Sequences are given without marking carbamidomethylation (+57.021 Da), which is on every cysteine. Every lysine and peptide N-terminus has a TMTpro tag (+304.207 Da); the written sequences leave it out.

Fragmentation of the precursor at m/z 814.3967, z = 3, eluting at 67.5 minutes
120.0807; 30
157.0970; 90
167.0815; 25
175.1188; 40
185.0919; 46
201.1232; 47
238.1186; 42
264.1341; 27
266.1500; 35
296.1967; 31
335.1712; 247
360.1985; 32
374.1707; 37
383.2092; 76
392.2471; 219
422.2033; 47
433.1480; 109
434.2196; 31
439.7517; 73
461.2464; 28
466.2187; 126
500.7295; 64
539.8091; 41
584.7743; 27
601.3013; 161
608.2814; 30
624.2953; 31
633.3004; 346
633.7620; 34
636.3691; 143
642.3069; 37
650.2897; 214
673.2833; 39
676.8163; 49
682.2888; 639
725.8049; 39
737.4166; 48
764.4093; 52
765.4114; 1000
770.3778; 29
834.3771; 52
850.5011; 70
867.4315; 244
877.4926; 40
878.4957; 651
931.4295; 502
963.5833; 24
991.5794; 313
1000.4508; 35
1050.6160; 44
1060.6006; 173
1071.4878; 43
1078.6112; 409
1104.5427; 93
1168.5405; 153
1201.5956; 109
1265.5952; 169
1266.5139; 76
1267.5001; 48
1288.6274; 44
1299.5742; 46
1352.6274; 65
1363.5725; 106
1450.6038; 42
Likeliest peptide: SPFEIISPPAS[+79.9663]PPEM[+15.9949]TGQR
ID confidence: 99%
Modified residues: phosphorylation on S11 and oxidation on M15; Error: +0.5 ppm; Backbone bonds with an ion: 13 of 18; Species: Mus musculus; Neutral mass: 2440.168 Da; Stretches of unproven order: P2-F3, P9-S11, P13-E14, G17-Q18
Peak assignments: 175.1188 (y1), 360.1985 (y3), 461.2464 (y4), 608.2814 (y5), 834.3771 (y7), 931.4295 (y8), 466.2187 (y8++), 1266.5139 (y11), 633.7620 (y11++), 1363.5725 (y12), 682.2888 (y12++), 1450.6038 (y13), 725.8049 (y13++), 392.2471 (b1), 636.3691 (b3), 765.4114 (b4), 878.4957 (b5), 991.5794 (b6), 1078.6112 (b7), 770.3778 (y7-CH4SO), 867.4315 (y8-CH4SO), 434.2196 (y8-CH4SO++), 1000.4508 (y9-H3PO4), 500.7295 (y9-H3PO4++), 1071.4878 (y10-H3PO4), 1168.5405 (y11-H3PO4), 584.7743 (y11-H3PO4++), 1265.5952 (y12-H3PO4), 1299.5742 (y12-CH4SO), 633.3004 (y12-H3PO4++), 650.2897 (y12-CH4SO++), 673.2833 (y12-H2O++), 1352.6274 (y13-H3PO4), 676.8163 (y13-H3PO4++), 1060.6006 (b7-H2O), 737.4166 (a4), 850.5011 (a5), 963.5833 (a6), 1050.6160 (a7), 157.0970 (internal SP-CO), 167.0815 (internal SP-H2O), 185.0919 (internal SP), 201.1232 (internal IS), 266.1500 (internal PPA), 374.1707 (internal PFE), 433.1480 (internal PPAS[+79.9663]), 120.0807 (imm F)

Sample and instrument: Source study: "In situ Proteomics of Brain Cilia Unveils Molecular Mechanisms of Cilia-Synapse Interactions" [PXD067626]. Taxonomy: Mus musculus. Experimental condition: extract: streptavidin-enriched biotinylated proteins. Proteolysis: trypsin. MS/MS fragmentation: HCD.